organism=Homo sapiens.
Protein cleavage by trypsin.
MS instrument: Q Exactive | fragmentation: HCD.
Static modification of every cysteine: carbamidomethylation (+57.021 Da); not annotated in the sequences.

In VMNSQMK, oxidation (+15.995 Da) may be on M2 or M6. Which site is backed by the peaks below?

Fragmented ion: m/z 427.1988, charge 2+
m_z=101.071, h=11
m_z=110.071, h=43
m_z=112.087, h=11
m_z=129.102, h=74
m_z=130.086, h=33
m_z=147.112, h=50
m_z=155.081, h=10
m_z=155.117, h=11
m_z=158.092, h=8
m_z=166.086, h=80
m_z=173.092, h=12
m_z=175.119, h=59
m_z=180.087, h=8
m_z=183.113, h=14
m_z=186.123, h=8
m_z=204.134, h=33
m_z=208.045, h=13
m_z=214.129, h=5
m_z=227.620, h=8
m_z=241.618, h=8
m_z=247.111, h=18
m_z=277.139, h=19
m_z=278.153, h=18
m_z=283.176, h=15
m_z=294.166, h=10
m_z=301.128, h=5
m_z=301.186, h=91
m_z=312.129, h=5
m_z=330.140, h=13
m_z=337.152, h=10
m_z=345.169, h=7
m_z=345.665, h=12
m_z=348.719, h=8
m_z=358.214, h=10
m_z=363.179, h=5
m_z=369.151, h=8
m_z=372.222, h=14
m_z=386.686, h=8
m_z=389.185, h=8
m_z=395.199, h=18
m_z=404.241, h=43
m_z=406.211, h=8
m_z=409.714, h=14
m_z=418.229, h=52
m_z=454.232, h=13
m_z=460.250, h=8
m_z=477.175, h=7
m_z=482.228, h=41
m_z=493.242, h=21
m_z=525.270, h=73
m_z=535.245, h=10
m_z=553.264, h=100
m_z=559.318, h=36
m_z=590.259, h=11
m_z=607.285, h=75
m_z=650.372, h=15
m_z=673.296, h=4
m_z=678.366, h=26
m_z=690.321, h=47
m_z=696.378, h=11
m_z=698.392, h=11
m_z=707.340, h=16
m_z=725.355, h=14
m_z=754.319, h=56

b2 at 247.111, y4 at 493.242 and y5 at 607.285: consistent with M2, not with M6. site: M2 | peptide: VM(+15.99)NSQMK.

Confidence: near certain, 99%
Fragment matches: y1 147.112, y2 278.153, y3 406.211, y4 493.242, y5 607.285, y6 754.319, b2 247.111, y1-H2O 129.102, y1-NH3 130.086, y3-NH3 389.185, y5-NH3 590.259, y6-CH4SO 690.321, y6-NH3 2+ 369.151, b2-CH4SO 183.113, parent-CH4SO 2+ 395.199, internal-NSQ-H2O 312.129, internal-NSQ 330.140, internal-M(+15.99)NSQ 477.175, immonium Q 101.071
Probably mixed in: GRMHAPGK (2+), giving y2 204.134, b2 214.129, y3 301.186, b3 345.169, y4 372.222, b4 482.228, b5 553.264, b7 707.340